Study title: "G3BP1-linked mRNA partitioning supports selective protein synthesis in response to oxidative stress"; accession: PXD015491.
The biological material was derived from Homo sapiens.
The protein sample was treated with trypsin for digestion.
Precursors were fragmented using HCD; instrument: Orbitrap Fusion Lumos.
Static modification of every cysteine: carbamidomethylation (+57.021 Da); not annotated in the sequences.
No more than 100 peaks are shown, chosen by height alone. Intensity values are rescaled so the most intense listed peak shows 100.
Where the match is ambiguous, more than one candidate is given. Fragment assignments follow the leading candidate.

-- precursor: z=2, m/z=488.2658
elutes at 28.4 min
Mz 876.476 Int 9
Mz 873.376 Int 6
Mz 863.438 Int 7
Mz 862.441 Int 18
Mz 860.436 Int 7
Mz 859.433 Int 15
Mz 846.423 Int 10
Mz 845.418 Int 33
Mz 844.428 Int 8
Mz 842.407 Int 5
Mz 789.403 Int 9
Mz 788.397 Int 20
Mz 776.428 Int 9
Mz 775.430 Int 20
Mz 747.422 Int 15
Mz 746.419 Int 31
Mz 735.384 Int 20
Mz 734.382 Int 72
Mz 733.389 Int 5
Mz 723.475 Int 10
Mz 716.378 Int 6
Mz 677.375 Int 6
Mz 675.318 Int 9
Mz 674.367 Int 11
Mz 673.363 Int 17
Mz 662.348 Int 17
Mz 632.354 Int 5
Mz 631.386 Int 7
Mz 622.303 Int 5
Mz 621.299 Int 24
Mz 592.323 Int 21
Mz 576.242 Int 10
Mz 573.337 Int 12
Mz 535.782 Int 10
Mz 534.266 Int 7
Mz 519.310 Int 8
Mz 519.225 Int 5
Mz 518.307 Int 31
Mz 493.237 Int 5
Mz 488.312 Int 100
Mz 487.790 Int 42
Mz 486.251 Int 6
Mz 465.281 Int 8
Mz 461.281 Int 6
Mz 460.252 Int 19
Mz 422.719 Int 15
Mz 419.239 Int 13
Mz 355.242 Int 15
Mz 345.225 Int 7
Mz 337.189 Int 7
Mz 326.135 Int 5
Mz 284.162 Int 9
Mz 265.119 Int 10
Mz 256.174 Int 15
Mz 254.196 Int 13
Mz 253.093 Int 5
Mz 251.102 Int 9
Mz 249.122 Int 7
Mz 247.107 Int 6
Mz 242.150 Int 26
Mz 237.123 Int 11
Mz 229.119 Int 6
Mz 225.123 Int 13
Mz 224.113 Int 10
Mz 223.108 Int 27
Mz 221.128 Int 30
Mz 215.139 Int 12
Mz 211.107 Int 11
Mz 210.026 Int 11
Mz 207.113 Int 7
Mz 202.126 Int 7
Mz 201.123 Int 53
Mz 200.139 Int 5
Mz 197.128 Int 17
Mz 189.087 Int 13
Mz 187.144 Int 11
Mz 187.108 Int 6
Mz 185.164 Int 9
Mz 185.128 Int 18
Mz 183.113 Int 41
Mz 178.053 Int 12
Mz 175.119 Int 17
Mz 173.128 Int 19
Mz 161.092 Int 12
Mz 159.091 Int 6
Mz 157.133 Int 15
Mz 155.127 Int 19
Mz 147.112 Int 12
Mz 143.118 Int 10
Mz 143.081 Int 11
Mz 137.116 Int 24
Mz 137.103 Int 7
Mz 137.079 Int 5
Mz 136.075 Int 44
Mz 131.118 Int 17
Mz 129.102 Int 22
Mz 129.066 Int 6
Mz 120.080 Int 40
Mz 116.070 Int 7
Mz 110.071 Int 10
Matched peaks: imm(Y) at 136.08; imm(Y)+i at 137.08; y1-18 at 137.12; y1 at 155.13; b2-17 at 225.12; b2 at 242.15; y2 at 256.17; y3 at 419.24; y7-18^2 at 422.72; y4 at 534.27; y5 at 621.30; y5+i at 622.30; y6-18 at 716.38; y6 at 734.38; y6+i at 735.38; y7-18 at 844.43; y7-17 at 845.42; y7-17+i at 846.42; y7 at 862.44; y7+i at 863.44
Peptide candidates:
- IQLSDYTK(+8.01) (0.99)
Molecular formula: C37[13C]6H70N8[15N]2O15; Calculated mass: 974.5164 Da; Error: +0.7 ppm; Explained intensity: 25%; Cleavages seen: 7 of 7; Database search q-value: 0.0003; Protein's organism: Homo sapiens; Precursor neutral mass: 974.517 Da; Residues whose order the peaks leave open: none